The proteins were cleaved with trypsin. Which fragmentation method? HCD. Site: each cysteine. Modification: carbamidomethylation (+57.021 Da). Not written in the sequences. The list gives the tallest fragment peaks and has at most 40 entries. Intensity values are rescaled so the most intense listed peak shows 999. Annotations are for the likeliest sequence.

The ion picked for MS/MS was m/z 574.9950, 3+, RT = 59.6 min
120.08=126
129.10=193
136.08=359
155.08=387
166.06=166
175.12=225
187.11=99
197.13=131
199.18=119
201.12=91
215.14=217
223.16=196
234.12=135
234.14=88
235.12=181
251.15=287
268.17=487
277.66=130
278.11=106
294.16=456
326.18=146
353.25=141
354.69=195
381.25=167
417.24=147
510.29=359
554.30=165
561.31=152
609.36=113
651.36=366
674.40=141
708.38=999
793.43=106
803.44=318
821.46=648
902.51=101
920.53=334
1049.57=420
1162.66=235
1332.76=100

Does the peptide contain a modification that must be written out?
Yes, it bears carbamylation on the N-terminus.

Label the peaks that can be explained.
- y1+ +R, 175.12
- y3+ +LE, 417.24
- y4+ +H, 554.30
- y4++, 277.66
- y5+ +P, 651.36
- y5++, 326.18
- y6+ +G, 708.38
- y6++, 354.69
- y7+ +L, 821.46
- y8+ +V, 920.53
- y9+ +E, 1049.57
- y10+ +L, 1162.66
- y12+ +GL, 1332.76
- b2+ +(+43.01)-LH, 294.16
- b5+ +PGL, 561.31
- b6+ +L, 674.40
- b7+ +E, 803.44
- b8+ +V, 902.51
- a1+, 129.10
- int. PG, 155.08
- int. HL-CO, 223.16
- int. HP, 235.12
- int. HL, 251.15
- int. PGL, 268.17
- int. PGLL, 381.25
- int. PGLLE, 510.29
- int. PGLLEV, 609.36

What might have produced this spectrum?
(+43.01)-LHPGLLEVLGPHLER (99%)

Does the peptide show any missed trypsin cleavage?
No site was missed.